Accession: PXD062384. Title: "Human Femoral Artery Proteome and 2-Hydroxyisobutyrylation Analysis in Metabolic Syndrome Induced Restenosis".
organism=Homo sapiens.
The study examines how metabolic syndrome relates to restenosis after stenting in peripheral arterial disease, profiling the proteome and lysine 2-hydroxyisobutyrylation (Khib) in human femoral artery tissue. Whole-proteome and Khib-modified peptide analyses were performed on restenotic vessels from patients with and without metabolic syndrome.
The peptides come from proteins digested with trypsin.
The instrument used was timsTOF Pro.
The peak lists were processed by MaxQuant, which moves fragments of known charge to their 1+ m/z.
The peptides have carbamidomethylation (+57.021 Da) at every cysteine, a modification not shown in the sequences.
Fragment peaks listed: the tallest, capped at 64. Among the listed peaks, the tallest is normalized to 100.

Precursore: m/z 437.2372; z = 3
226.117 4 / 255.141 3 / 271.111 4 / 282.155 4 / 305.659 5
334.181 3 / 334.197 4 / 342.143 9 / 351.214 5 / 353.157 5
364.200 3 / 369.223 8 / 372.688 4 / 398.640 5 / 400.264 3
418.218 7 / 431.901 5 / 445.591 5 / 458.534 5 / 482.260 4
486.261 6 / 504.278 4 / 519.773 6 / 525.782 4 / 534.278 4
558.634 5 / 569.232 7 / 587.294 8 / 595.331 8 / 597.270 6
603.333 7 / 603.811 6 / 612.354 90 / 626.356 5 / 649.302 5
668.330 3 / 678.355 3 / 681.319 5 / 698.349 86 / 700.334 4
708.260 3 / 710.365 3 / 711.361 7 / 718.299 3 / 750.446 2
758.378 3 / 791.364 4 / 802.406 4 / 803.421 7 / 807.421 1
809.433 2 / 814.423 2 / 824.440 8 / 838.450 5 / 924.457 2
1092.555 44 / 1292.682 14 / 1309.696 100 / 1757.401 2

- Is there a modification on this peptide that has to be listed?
  Modifications to report: none.

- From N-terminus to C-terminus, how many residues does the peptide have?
  Number of residues: 11.

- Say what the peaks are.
  255.141: y2-NH3 | 351.214: y3-H2O | 364.200: y6 2+ | 369.223: y3 | 482.260: y8-NH3 2+ | 486.261: b4 | 519.773: b9 2+ | 595.331: y5-NH3 | 603.333: y10-NH3 2+ | 612.354: y5 | 681.319: b6-NH3 | 698.349: b6 | 710.365: y6-NH3 | 807.421: y7-NH3 | 824.440: y7 | 924.457: b8-NH3 | 1092.555: y9-NH3 | 1309.696: precursor

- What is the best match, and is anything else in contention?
  1. SIERPDSRPPR (confidence 0.99)